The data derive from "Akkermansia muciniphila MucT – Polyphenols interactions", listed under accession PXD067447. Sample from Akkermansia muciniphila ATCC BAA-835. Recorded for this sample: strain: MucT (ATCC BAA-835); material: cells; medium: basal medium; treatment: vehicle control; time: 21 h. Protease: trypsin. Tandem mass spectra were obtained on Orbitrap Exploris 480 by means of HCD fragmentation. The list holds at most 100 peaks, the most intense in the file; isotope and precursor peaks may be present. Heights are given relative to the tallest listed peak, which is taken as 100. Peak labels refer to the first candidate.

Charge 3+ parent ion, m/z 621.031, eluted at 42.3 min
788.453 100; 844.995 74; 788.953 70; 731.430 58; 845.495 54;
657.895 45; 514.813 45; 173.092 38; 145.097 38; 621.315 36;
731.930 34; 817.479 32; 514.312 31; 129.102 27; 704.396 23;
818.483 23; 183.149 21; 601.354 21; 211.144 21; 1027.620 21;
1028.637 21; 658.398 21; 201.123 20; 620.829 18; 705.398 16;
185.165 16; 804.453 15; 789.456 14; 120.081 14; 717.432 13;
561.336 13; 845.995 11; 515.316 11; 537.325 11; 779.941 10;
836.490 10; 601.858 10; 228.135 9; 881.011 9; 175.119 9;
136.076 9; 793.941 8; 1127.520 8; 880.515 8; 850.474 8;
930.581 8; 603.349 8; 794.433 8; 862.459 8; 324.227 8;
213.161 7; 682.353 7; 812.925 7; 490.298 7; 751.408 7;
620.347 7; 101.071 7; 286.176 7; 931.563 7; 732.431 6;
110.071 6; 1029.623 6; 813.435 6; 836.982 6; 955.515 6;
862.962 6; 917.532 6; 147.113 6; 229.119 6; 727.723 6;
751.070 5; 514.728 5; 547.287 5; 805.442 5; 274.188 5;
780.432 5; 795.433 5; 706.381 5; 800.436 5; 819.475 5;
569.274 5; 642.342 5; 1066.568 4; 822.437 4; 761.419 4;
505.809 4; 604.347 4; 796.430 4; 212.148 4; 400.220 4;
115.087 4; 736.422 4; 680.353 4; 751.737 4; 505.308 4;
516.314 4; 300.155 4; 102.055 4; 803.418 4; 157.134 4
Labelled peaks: y14++ (788.453); y15++ (844.995); y14++ 13C (788.953); y13++ (731.430); y15++ 13C (845.495); y12++ (657.895); b2 (173.092); a2 (145.097); y13++ 13C (731.930); y11++ (601.354); y12++ 13C (658.398); internal LS (201.123); y8 (804.453); y14++ 13C2 (789.456); imm(F) (120.081); y5 (561.336); y15++ 13C2 (845.995); y10++ (537.325); y14-NH3++ (779.941); y11++ 13C (601.858); internal LN (228.135); y16++ 13C (881.011); y1 (175.119); y16++ (880.515); y4 (490.298); imm(Q) (101.071); b3 (286.176); y13++ 13C2 (732.431); b5 (547.287); b4 (400.220)
Rank 1: TALNFIQRLSGVATLTR (99%)
Theoretical neutral mass: 1860.0581 Da